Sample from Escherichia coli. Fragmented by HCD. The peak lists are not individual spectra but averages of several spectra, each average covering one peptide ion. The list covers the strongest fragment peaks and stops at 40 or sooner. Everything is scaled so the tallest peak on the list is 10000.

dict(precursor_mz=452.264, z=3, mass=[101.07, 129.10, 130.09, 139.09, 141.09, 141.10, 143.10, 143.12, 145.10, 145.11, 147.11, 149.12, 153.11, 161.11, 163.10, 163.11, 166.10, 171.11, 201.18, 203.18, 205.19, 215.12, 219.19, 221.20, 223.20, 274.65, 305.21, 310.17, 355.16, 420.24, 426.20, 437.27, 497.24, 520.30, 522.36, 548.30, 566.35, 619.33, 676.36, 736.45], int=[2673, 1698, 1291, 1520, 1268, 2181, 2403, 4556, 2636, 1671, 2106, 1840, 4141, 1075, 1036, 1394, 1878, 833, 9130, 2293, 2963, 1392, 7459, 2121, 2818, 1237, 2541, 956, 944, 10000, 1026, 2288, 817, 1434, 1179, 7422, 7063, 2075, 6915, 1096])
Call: [iTRAQ8plex]-DQAGIDK[iTRAQ8plex]
Estimated confidence: 0.99
Modified residues: an iTRAQ 8-plex tag on the N-terminus and an iTRAQ 8-plex tag on K7 | Formula: C44[13C]14H99N15[15N]2O19 | Calculated mass: 1353.7714 Da | Matched intensity: 37% | Protein match: Enolase (eno, P0A6P9) | Position in protein: 86-92 | Organism: Escherichia coli | Order taken from the database: D6-K7
Labelled peaks:
101.07 → imm Q
305.21 → cleaved tag
420.24 → b1+
520.30 → a2+
548.30 → b2+
566.35 → y2+
619.33 → b3+
676.36 → b4+
736.45 → y4+